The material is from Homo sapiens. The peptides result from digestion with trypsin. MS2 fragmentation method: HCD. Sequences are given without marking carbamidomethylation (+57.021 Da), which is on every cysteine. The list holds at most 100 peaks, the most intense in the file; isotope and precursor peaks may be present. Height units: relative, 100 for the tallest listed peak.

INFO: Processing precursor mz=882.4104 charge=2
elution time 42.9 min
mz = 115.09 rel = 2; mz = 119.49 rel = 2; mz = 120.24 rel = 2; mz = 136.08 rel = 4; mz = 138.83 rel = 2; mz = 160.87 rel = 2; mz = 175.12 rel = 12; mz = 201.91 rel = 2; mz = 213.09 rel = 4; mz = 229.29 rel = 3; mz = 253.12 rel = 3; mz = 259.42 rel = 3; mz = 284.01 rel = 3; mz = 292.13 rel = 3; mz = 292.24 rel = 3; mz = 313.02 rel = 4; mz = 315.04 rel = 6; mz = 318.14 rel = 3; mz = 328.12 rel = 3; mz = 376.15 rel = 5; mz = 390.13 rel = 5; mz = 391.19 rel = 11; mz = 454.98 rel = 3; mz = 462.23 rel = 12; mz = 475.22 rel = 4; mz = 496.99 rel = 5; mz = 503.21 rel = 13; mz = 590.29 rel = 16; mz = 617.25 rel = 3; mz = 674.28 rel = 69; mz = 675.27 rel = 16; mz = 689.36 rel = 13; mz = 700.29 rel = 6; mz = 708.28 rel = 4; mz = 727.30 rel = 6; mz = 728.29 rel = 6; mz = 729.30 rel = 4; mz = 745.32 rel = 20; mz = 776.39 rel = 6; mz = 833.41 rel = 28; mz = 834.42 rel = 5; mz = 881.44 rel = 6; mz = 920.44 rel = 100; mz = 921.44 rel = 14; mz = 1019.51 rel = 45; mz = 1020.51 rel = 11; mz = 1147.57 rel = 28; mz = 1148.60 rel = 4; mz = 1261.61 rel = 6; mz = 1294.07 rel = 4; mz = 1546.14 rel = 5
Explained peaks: 175.12: y1, 391.19: y3, 462.23: y4, 590.29: y5, 689.36: y6, 776.39: y7, 833.41: y8, 920.44: y9, 1019.51: y10, 1147.57: y12, 1261.61: y13, 390.13: b3, 503.21: b4, 617.25: b5, 674.28: b6, 745.32: b7, 727.30: b7-H2O, 728.29: b7-NH3, 475.22: a4, 136.08: Y immonium, 675.27: b6 M+1, 729.30: b7-NH3 M+1, 834.42: y8 M+1, 921.44: y9 M+1, 1020.51: y10 M+1
Sequences that fit:
1. (-17.03)-QDYLNGAVSGSVQATDR (confidence 99%)
PTMs: cyclisation to pyroglutamate on the N-terminus
Theoretical neutral mass: 1762.8122 Da
Error: -3.4 ppm
Matched intensity: 83%
Protein: Ubiquitin-conjugating enzyme E2 Q1 (UBE2Q1, Q7Z7E8)
Location: 239-255
Residues the ladder does not order: Q1-Y3, T15-D16